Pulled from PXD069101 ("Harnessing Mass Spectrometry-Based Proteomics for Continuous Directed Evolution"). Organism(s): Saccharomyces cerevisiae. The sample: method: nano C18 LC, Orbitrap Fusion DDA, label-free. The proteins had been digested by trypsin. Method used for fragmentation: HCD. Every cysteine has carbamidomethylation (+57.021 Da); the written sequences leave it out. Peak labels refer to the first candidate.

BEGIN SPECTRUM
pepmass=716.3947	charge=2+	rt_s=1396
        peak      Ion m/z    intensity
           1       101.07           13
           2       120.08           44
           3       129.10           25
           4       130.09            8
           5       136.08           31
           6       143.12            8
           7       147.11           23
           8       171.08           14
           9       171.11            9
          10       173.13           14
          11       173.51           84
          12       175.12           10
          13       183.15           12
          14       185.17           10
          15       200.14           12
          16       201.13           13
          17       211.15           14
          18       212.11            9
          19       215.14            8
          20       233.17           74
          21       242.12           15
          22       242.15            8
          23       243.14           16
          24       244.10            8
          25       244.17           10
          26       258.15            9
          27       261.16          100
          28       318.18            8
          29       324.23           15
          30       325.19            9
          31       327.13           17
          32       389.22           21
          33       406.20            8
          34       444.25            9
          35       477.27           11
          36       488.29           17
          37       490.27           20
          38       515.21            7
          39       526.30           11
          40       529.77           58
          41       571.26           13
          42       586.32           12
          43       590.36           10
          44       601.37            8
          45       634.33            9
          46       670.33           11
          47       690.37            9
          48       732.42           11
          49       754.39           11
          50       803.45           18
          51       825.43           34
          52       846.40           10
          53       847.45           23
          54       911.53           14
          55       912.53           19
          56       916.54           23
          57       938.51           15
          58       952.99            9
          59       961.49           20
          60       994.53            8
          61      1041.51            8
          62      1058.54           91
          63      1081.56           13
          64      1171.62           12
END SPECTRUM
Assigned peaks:
imm. Q: 101.07
imm. F: 120.08
y1-H2O: 129.10
y1-NH3: 130.09
y1: 147.11
internal LP-CO: 183.15
internal LP: 211.15
internal PN: 212.11
a2: 233.17
y2-NH3: 258.15
b2: 261.16
internal LPN: 325.19
internal PND: 327.13
y3: 389.22
y4: 488.29
y9(2+): 529.77
internal PNDML: 571.26
y10(2+): 586.32
y5: 601.37
internal PNDMLV: 670.33
y6: 732.42
y7: 847.45
y8: 961.49
y9-NH3: 1041.51
y9: 1058.54
y10: 1171.62
Match: LFLPNDMLVNQK
Probability: 0.99
Elemental formula: C65H106N16O18S; Mass error: +10.9 ppm; Share of listed intensity explained: 54%; Cleavages seen: 9 of 11; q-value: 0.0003; Protein match: Histidinol-phosphatase (HIS2, P38635); Location: 186-197; Species: Saccharomyces cerevisiae; Neutral mass: 1430.775 Da; Stretches of unproven order: L1-F2, N10-Q11